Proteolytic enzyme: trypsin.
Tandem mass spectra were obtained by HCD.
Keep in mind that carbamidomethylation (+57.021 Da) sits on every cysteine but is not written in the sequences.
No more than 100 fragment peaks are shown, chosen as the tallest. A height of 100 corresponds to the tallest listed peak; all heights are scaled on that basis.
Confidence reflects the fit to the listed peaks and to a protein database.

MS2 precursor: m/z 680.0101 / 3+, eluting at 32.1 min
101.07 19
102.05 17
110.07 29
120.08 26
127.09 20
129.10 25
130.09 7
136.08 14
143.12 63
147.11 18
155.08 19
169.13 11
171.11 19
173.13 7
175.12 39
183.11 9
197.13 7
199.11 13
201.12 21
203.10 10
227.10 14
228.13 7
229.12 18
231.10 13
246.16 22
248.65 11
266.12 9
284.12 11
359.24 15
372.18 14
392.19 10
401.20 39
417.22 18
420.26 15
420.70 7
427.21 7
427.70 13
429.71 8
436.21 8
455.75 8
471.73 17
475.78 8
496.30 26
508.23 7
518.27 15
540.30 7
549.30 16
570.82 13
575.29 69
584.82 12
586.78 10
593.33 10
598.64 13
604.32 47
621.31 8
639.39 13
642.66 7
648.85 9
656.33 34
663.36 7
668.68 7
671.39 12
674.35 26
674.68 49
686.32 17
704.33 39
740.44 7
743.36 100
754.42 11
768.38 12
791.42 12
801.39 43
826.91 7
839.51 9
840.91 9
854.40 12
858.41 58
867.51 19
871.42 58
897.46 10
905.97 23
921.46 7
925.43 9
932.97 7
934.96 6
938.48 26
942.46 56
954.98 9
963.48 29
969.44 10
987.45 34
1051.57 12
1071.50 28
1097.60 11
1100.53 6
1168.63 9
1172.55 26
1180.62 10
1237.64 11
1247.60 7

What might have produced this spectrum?
- GILNQHQFLEGPEGTGNAR: very high, 99%

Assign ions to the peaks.
101.07	Imm-Q
102.05	Imm-E
110.07	Imm-H
120.08	Imm-F
143.12	a2
171.11	b2
175.12	y1
246.16	y2
284.12	EGP internal
392.19	y8-H2O++
401.20	y8++
417.22	y4
420.70	y9-H2O++
429.71	y9++
508.23	NQHQ internal
518.27	y5
575.29	y6
663.36	b6
686.32	y7-H2O
704.33	y7
791.42	b7
801.39	y8
858.41	y9
921.46	b8-NH3
938.48	b8
969.44	y10-H2O
987.45	y10
1051.57	b9
1100.53	y11
1180.62	b10
1237.64	b11
1247.60	y12

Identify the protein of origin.
Integrin alpha-2 (Itga2, Q62469), residues 532 to 550.

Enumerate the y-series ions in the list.
y1, y2, y4, y5, y6, y7, y8, y9, y10, y11 and y12.